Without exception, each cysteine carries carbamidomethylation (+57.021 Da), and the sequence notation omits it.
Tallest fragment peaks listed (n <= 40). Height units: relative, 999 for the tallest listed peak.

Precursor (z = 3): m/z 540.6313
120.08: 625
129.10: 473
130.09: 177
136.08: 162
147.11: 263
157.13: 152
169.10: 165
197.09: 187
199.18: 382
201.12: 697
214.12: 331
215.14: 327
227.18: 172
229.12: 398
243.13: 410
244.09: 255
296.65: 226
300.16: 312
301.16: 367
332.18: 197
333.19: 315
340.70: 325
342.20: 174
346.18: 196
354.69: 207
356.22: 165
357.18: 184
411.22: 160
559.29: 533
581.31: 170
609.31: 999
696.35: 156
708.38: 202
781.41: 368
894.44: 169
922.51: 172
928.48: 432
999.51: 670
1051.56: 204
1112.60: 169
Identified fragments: 129.10: y1-H2O; 130.09: y1-NH3; 147.11: y1; 197.09: b2-NH3; 214.12: b2; 333.19: y2; 559.29: y4; 696.35: y5; 922.51: y7; 1051.56: y8
Possible identities:
- VNELIELIHPEWK: 0.99
Formula: C76H118N18O21 | Calculated monoisotopic mass: 1618.8719 Da | Precursor mass error: +0.1 ppm | Intensity explained: 23% | Bond coverage: 7 of 12 | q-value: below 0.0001 | Observed mass: 1618.872 Da | Order not shown by the fragments: V1-N2, E3-I5, P10-E11

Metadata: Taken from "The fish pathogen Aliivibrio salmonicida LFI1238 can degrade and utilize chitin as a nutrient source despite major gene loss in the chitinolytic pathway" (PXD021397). Organism(s): Aliivibrio salmonicida LFI1238. The digestion used trypsin. Instrument: Q Exactive; fragmentation: HCD.